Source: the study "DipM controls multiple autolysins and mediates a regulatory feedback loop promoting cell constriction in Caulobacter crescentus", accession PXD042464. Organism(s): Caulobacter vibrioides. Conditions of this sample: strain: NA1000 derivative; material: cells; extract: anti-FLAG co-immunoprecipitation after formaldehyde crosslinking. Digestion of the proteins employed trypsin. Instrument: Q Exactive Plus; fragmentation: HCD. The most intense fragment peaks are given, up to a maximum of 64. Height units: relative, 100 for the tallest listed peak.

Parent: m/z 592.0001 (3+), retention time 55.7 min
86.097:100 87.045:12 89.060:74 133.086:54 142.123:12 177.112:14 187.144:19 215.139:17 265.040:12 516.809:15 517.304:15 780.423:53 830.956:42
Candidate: ITLADLDRIYPAASVR
Confidence: uncertain
Other possibilities: nothing close
Neutral mass: 1772.978 Da
Identified fragments: 86.097 (L/I immonium) | 187.144 (a2) | 215.139 (b2) | 516.809 (y9(2+)) | 780.423 (y14(2+)) | 830.956 (y15(2+))